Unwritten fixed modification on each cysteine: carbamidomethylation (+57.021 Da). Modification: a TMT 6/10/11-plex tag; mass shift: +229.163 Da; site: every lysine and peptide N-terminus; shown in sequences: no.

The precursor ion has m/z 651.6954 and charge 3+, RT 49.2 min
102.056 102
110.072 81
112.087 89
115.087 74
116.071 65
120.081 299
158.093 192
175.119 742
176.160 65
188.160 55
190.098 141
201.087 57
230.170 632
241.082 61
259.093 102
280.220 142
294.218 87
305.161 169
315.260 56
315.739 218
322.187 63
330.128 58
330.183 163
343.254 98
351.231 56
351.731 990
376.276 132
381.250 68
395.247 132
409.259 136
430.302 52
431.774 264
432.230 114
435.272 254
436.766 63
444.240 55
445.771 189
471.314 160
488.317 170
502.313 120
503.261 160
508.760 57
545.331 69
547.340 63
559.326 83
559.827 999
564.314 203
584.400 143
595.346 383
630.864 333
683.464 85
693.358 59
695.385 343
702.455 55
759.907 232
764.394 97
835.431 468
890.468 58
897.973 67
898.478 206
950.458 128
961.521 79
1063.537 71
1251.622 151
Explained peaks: {"imm E": 102.056, "imm R-NH3": 112.087, "imm F": 120.081, "y1-NH3": 158.093, "y1": 175.119, "int AE": 201.087, "intact tag": 230.170, "int EE-H2O": 241.082, "int EE": 259.093, "b1 2+": 294.218, "y2-NH3": 305.161, "y2": 322.187, "int AEE": 330.128, "b2 2+": 351.731, "b3 2+": 395.247, "y3": 435.272, "b4-H2O 2+": 436.766, "b4 2+": 445.771, "b5 2+": 502.313, "b6 2+": 559.827, "y4": 564.314, "b7 2+": 595.346, "b8 2+": 630.864, "y5": 693.358, "b9 2+": 695.385, "b2": 702.455, "b10 2+": 759.907, "y6": 764.394, "y7": 835.431, "y8": 950.458, "y9": 1063.537, "y11": 1251.622}
Sequence: KDSTLDAAEEIFR
Match probability: 99%
Modifications: only the fixed ones
Elemental formula: C80[13C]8H143N19[15N]2O28
Precursor mass error: +1.2 ppm
Cleavages seen: 12 of 12

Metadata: The biological source of the sample is Mus musculus. The sample: strain: C57BL/6 background; material: tibialis anterior muscle; health: mixed: healthy and Duchenne muscular dystrophy models; time: 16 weeks of age; multiplexed genotypes: wild type, mdx, mdx52 (3 mice each); fraction: IEF fraction 36. Proteolysis: trypsin. Fragmentation was carried out by HCD, with Q Exactive as the instrument.